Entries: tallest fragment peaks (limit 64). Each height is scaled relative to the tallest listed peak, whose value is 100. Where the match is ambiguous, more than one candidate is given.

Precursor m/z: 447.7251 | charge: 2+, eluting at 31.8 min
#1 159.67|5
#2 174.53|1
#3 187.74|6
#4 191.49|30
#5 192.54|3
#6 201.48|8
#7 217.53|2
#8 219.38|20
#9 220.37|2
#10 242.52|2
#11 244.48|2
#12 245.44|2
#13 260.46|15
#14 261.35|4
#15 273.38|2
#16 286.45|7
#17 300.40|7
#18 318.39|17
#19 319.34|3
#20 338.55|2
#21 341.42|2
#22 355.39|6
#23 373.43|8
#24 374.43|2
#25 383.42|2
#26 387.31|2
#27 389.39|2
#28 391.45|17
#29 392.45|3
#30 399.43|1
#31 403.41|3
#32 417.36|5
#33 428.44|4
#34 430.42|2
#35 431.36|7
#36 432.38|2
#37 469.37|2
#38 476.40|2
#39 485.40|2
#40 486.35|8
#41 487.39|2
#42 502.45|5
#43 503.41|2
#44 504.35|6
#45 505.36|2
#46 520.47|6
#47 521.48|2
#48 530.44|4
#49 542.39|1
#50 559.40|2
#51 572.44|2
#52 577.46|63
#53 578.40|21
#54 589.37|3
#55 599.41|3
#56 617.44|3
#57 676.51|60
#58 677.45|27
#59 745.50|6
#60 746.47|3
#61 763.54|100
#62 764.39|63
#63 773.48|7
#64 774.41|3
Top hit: MSVGEMLK (secure)
PTMs: none; Formula: C37H67N9O12S2; Monoisotopic mass: 893.4351 Da; Mass error: +0.7 ppm; Bonds covered: 6 of 7; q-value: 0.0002; Observed mass: 893.436 Da; Order not shown by the fragments: L7-K8
Identified fragments: {"763.54": "y7", "764.39": "y7 isotope", "577.46": "y5", "676.51": "y6", "677.45": "y6 isotope", "578.40": "y5 isotope", "219.38": "b2", "318.39": "b3", "391.45": "y3", "260.46": "y2", "373.43": "y3-H2O", "486.35": "b5-H2O", "300.40": "b3-H2O", "504.35": "b5", "745.50": "y7-H2O", "520.47": "y4", "502.45": "y4-H2O", "392.45": "y3 isotope", "617.44": "b6-H2O", "487.39": "b5-H2O isotope", "521.48": "y4 isotope", "505.36": "b5 isotope"}

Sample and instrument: Digestion enzyme: trypsin. Fragmentation was carried out by HCD, with Orbitrap Fusion Lumos as the instrument. The fragment scans are low resolution (about ±0.5 m/z).